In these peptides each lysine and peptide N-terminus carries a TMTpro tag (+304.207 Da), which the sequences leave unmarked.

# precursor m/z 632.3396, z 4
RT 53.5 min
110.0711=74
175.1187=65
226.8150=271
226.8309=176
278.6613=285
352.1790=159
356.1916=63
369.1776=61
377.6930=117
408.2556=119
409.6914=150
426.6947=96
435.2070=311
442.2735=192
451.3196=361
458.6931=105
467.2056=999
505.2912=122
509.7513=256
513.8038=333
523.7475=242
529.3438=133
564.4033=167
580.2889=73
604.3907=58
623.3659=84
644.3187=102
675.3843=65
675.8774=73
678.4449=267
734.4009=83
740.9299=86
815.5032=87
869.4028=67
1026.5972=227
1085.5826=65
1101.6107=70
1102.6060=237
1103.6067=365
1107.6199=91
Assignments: y(1) +K 451.3196, y(2) +I 564.4033, y(3) +N 678.4449, y(4) +H 815.5032, y(4)++ 408.2556, y(6) +PN 1026.5972, y(6)++ 513.8038, y(10)++ 740.9299, b(1) +H 442.2735, b(2)++ +N 278.6613, b(3)++ +M(ox) 352.1790, b(4)++ +D 409.6914, b(5)++ +D 467.2056, b(6)++ +I 523.7475, b(7)++ +L 580.2889, b(8)++ +Q 644.3187, y(6)-NH3++ 505.2912, y(9)-NH3++ 675.8774, b(5)-CH4SO 869.4028, b(5)-NH3++ 458.6931, internal LQN 356.1916, imm(H) 110.0711
Interpretation: HNM(ox)DDILQNVPNHNIK (99%)
Modified residues: oxidation on M3; Formula: C96[13C]14H178N28[15N]4O33S; Precursor error: -0.5 ppm; Explained intensity: 63%; Bond coverage: 13 of 15

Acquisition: Cleavage enzyme: trypsin. The mass spectrometer used for acquisition was Orbitrap Fusion Lumos.